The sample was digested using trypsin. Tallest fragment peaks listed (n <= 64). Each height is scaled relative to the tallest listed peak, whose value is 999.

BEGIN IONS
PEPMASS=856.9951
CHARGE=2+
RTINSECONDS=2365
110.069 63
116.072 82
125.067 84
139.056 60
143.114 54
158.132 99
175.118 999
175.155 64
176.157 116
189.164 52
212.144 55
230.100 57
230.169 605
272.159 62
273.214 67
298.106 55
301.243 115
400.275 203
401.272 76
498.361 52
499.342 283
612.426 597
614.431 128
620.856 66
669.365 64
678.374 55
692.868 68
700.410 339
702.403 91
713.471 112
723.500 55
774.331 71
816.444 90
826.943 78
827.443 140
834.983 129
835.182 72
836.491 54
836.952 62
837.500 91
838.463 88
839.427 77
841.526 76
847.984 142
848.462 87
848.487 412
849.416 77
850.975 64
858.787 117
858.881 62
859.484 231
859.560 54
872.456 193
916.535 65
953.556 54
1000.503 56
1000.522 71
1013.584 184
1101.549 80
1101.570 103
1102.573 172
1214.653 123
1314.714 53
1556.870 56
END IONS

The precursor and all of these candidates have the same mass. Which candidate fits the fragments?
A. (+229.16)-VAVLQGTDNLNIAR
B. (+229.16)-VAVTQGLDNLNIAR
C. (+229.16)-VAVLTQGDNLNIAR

C, sequence (+229.16)-VAVLTQGDNLNIAR. The b and y ion matches total 9 for A, 7 for B and 13 for C.

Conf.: very strong, 99%
Ion assignments: {"y1": 175.118, "intact tag": 230.169, "b4": 612.426, "precursor-17^2+": 848.487, "y6": 700.410, "b3": 499.342, "b2": 400.275, "y8": 872.456, "b8": 1013.584, "precursor-18^2+": 847.984, "y11": 1214.653, "a1": 301.243, "b5": 713.471, "y10": 1101.570, "b6": 841.526, "y9": 1000.522, "y13^2+": 692.868}